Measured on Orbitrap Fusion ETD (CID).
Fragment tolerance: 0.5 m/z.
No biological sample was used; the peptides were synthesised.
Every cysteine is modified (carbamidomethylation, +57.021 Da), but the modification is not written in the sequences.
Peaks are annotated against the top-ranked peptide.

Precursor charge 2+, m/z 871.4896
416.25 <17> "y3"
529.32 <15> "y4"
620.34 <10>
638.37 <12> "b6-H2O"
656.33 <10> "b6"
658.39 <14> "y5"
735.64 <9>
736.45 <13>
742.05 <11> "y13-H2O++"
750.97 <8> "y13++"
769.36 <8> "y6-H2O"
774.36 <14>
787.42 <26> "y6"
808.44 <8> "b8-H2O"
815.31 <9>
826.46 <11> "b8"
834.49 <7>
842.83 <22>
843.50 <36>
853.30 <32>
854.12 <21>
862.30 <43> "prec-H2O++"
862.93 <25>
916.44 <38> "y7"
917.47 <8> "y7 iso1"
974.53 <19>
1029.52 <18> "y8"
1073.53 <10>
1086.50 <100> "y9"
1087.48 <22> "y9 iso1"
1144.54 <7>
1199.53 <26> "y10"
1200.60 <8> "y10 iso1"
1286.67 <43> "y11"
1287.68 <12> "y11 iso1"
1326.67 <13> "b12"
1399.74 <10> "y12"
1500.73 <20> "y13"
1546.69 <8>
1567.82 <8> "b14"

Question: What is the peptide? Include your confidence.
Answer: LQTLSLGLEEELLQR
How sure: 0.99

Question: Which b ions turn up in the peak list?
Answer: b6, b8, b12 and b14.

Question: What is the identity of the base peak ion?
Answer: The peak at m/z 1086.50 belongs to y9, i.e. the last 9 residues (GLEEELLQR), charge 1+.

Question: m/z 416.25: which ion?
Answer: At m/z 416.25 the ion is y3, which denotes the last 3 residues (LQR), charge 1+.